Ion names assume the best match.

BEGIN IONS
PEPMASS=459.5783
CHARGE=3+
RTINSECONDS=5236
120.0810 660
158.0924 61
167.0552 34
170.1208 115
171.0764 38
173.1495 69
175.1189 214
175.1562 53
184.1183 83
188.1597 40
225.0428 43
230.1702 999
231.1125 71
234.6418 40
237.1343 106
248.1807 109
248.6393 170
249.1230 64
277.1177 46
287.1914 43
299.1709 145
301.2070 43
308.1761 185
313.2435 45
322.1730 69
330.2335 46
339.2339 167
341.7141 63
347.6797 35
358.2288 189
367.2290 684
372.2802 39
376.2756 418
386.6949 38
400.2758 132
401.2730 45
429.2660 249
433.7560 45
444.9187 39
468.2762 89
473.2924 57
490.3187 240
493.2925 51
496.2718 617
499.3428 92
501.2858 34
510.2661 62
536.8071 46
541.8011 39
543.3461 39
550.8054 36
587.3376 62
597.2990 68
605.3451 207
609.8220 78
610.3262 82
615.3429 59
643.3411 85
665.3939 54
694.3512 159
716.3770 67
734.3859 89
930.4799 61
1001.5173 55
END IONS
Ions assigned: 376.2756 y1 | 490.3187 y2 | 605.3451 y3 | 734.3859 y4 | 367.2290 b1 | 184.1183 b1^2 | 496.2718 b2 | 248.6393 b2^2 | 643.3411 b3 | 322.1730 b3^2 | 386.6949 b4^2 | 473.2924 y2-17 | 587.3376 y3-18 | 716.3770 y4-18 | 339.2339 a1 | 468.2762 a2 | 615.3429 a3 | 249.1230 internal EF-28 | 277.1177 internal EF | 120.0810 immonium F | 230.1702 cleaved tag
Ranking:
* [TMT6plex]-HEFEDNK[TMT6plex] (near certain, 99%)
PTMs: a TMT 6/10/11-plex tag on the N-terminus and a TMT 6/10/11-plex tag on K7; Formula: C55[13C]8H95N13[15N]2O19; Error: -0.5 ppm; Matched intensity: 60%; Cleavages seen: 6 of 6; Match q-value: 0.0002; Neutral mass: 1375.713 Da; Order not fixed by the main ion series: none

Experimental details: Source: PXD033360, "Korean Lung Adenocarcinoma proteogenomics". Taxon: Homo sapiens. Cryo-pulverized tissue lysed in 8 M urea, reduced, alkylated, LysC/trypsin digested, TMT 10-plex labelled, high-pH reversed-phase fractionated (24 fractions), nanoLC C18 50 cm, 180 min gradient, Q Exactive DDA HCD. Sample details: material: lung tissue; clinical group: never-smoker lung adenocarcinoma without EGFR or ALK alteration; extract: tryptic peptides, high-pH reversed-phase fraction, global proteome; fraction: 16. Proteins were subjected to digestion with trypsin. The measurements used Q Exactive as the mass spectrometer and HCD for fragmentation.